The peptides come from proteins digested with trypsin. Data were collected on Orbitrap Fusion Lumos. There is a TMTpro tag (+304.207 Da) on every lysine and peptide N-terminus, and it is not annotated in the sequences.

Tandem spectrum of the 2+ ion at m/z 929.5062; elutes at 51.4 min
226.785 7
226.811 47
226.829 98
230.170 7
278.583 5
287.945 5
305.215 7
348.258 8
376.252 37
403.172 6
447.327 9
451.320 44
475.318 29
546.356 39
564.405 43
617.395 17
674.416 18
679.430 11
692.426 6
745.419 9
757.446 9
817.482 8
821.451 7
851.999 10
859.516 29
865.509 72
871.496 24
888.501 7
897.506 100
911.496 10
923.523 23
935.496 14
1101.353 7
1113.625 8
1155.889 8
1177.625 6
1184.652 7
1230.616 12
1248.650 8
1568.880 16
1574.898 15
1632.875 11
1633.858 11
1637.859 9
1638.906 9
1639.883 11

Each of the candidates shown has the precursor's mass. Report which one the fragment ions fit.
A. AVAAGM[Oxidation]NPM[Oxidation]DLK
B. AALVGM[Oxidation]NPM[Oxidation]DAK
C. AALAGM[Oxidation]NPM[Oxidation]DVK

AVAAGM[Oxidation]NPM[Oxidation]DLK, candidate A. Series b and y, matched ions: 11 for A, 2 for B and 2 for C.

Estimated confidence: 0.99
Peak annotations:
- 305.22: intact tag
- 348.26: a(1)
- 376.25: b(1)
- 447.33: a(2)
- 451.32: y(1)
- 475.32: b(2)
- 546.36: b(3)
- 564.41: y(2)
- 617.40: b(4)
- 674.42: b(5)
- 679.43: y(3)
- 821.45: b(6)
- 859.52: y(5)-64
- 871.50: b(7)-64
- 897.51: parent-64^2
- 923.52: y(5)
- 935.50: b(7)
- 1177.63: y(8)-64
- 1230.62: b(10)-64